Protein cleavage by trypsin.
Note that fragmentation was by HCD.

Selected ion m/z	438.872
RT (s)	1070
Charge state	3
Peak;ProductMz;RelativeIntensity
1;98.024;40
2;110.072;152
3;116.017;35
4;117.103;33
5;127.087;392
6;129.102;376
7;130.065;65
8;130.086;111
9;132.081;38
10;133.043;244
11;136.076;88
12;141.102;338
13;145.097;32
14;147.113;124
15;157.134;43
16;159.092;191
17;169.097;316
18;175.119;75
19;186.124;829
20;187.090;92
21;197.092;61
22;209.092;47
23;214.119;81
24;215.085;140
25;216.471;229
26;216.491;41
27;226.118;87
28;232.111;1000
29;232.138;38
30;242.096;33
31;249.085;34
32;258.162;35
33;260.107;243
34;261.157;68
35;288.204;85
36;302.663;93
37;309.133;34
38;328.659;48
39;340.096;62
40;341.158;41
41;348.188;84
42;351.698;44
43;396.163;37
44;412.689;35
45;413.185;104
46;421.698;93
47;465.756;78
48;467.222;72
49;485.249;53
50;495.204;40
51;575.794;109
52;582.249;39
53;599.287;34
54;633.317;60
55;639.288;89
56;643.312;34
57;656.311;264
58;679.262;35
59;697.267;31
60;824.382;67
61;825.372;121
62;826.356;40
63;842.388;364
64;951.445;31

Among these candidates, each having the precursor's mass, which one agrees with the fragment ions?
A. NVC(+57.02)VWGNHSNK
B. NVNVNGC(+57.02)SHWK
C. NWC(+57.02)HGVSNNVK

The answer is NVC(+57.02)VWGNHSNK, option A.

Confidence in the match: secure, 99%
Explained peaks: imm. H 110.072; y1-H2O 129.102; y1-NH3 130.086; imm. C(cam) 133.043; y1 147.113; imm. W 159.092; a2 186.124; b2-NH3 197.092; b2 214.119; y2 261.157; int. GNH 309.133; y6^2 328.659; y3 348.188; int. GNHS 396.163; y7-H2O^2 412.689; y7-NH3^2 413.185; y7^2 421.698; y4 485.249; y5 599.287; y6-NH3 639.288; y6 656.311; y7-H2O 824.382; y7-NH3 825.372; y7 842.388